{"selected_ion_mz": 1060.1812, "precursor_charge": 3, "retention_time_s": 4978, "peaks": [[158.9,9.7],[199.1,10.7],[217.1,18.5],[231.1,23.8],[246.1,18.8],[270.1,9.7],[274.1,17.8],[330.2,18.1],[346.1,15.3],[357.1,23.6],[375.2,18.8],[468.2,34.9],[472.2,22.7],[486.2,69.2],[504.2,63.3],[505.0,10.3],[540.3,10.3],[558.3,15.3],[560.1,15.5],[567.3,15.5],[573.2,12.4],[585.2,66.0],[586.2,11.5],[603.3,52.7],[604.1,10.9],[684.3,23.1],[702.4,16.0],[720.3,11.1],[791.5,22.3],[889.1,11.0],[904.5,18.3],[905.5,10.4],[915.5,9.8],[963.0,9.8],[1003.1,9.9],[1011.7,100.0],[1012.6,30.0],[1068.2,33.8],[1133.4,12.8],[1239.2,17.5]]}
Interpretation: SADTEVVGGVELPSYRGDNVNDIAFTPEAR
P(correct): 99%
Molecular formula: C136H212N38O50
Precursor error: +0.1 ppm
Intensity explained: 74%
Order not fixed by the main ion series: S1-D3, T4-E5, G8-V10, S14-V20, N21-D22, A29-R30
Peak annotations: 246.1: y2 | 274.1: b3 | 357.1: b4-H2O or y3-H2O | 375.2: y3 | 472.2: y4 | 486.2: b5-H2O | 504.2: b5 | 505.0: b5 13C | 567.3: y10++ | 573.2: y5 | 585.2: b6-H2O | 586.2: b6-H2O 13C | 603.3: b6 | 604.1: b6 13C | 684.3: b7-H2O | 702.4: b7 or y6-H2O | 720.3: y6 | 791.5: y7 | 904.5: y8 | 905.5: y8 13C | 915.5: b10 | 963.0: y17++ | 1011.7: y18++ | 1068.2: y19++ | 1239.2: y23++

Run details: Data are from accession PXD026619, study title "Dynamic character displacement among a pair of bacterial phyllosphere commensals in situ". Species in the dataset: Rhizobium sp. Leaf68 and Sphingomonas sp. Leaf257. The protease here was trypsin. Instrument and fragmentation method: Orbitrap Fusion, HCD. The fragment scans are low resolution (about ±0.5 m/z).